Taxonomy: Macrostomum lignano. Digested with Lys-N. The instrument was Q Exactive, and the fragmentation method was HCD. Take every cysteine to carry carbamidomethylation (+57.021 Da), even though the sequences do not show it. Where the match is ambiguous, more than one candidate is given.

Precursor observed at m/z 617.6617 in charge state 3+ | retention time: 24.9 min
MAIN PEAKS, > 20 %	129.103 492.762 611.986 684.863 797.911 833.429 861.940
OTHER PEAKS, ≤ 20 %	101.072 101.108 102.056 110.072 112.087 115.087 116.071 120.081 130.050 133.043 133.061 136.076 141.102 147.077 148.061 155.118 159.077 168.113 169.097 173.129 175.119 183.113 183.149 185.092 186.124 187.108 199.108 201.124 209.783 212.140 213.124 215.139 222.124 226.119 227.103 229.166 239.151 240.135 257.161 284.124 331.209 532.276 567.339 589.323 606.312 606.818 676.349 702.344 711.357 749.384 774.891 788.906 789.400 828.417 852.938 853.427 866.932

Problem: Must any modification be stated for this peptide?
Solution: Modifications to report: none.

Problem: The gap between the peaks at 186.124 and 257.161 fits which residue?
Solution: A difference of 71.037 is observed; it matches alanine (A), residue mass 71.037.

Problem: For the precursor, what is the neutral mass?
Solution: The m/z less the proton mass (1.00728), all multiplied by 3, is 1849.963 Da.

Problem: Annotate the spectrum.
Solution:
* 331.21 = y3+ +RVG
* 567.34 = y5+ +HV
* 828.42 = y7+ +CT
* 492.76 = y8++ +R
* 606.82 = y10++ +LD
* 684.86 = y12++ +GV
* 749.38 = y13++ +E
* 797.91 = y14++ +P
* 532.28 = y14+++
* 833.43 = y15++ +A
* 861.94 = y16++ +G
* 186.12 = b2+ +KG
* 257.16 = b3+ +A
* 711.36 = b13++
* 676.35 = y12-NH3++
* 788.91 = y14-H2O++
* 789.40 = y14-NH3++
* 852.94 = y16-H2O++
* 853.43 = y16-NH3++
* 168.11 = b2-H2O+
* 169.10 = b2-NH3+
* 239.15 = b3-H2O+
* 240.14 = b3-NH3+
* 702.34 = b13-H2O++
* 101.11 = a1+
* 229.17 = a3+
* 611.99 = parent-NH3+++
* 199.11 = int. PE-CO
* 226.12 = int. GAP
* 227.10 = int. PE
* 284.12 = int. PEG
* 102.06 = immonium E
* 110.07 = immonium H
* 112.09 = immonium R-NH3
* 133.04 = immonium C(cam)

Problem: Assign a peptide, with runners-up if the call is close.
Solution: KGAPEGVLDRCTHVRVG
Probability correct: 99%